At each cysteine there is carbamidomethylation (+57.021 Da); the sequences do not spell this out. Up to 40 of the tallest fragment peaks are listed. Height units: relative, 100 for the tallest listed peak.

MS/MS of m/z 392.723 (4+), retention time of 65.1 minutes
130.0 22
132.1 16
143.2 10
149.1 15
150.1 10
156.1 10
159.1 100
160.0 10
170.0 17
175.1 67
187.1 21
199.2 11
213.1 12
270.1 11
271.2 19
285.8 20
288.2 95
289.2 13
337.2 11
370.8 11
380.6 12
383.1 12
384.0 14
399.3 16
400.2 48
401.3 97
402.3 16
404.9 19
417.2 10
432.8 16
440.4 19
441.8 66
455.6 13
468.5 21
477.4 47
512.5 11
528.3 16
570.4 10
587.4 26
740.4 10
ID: RQDKPDGIAWIIR
Certainty: high
Competing matches: RQDKPDGIAWILR, very low
Modifications: none
Chemical formula: C70H114N22O19
Bond coverage: 9 of 12
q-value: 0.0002
Precursor neutral mass: 1566.863 Da
Fragment assignments for the leading candidate:
- 175.1: y1
- 288.2: y2
- 401.3: y3
- 587.4: y4
- 143.2: b2++
- 400.2: b3
- 528.3: b4
- 740.4: b6
- 370.8: b6++
- 399.3: b7++
- 271.2: y2-NH3
- 159.1: imm W
- 402.3: y3 isotope

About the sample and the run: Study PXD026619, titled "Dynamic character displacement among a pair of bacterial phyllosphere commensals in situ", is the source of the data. Species in the dataset: Rhizobium sp. Leaf68 and Sphingomonas sp. Leaf257. Protease: trypsin. Tandem mass spectra were obtained on Orbitrap Fusion by means of HCD fragmentation. MS2 resolution: low (0.5 m/z tolerance).